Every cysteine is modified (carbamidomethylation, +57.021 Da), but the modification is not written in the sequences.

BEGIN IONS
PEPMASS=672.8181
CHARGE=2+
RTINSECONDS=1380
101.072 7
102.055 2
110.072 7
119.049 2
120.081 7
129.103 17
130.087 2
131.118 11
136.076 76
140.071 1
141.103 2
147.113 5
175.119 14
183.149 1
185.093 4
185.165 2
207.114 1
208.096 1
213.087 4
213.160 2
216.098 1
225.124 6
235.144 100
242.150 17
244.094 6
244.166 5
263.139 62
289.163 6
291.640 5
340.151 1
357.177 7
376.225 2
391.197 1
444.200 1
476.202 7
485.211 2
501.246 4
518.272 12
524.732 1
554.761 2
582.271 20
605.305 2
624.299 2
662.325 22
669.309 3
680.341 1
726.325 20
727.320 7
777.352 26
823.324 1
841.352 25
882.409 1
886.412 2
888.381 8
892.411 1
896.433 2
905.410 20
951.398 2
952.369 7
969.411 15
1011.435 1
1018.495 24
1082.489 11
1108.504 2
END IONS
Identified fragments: 175.119 = y1+ +R, 582.271 = y4+ +PYM[+15.9949], 669.309 = y5+ +S, 726.325 = y6+ +G, 841.352 = y7+ +D, 969.411 = y8+ +Q, 1082.489 = y9+ +L, 263.139 = b2+ +YV, 376.225 = b3+ +L, 518.272 = y4-CH4SO+, 605.305 = y5-CH4SO+, 662.325 = y6-CH4SO+, 777.352 = y7-CH4SO+, 905.410 = y8-CH4SO+, 951.398 = y8-H2O+, 476.202 = y8-H2O++, 1018.495 = y9-CH4SO+, 235.144 = a2+, 185.093 = SP internal, 185.165 = VL-CO internal, 213.160 = VL internal, 216.098 = QD-CO internal, 242.150 = LQ internal, 244.094 = QD internal, 357.177 = LQD internal, 101.072 = imm. Q, 136.076 = imm. Y
Top hit: YVLQDGSPYM[+15.9949]R
Chance of being right: 0.99
Modifications: oxidation on M10
Monoisotopic mass: 1343.6180 Da
Precursor mass error: +2.7 ppm
Bonds covered: 7 of 10
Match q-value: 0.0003
Measured neutral mass: 1343.622 Da
Stretches of unproven order: Y1-V2, P8-M10

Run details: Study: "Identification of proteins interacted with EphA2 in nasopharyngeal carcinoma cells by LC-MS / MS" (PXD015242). The sample was sourced from Homo sapiens. Sample conditions: strain: 5-8F nasopharyngeal carcinoma cell line; material: cell lysate; health: nasopharyngeal carcinoma; extract: anti-EphA2 co-immunoprecipitate, SDS-PAGE in-gel tryptic digest. Protein cleavage by trypsin. Instrument: Q Exactive, HCD.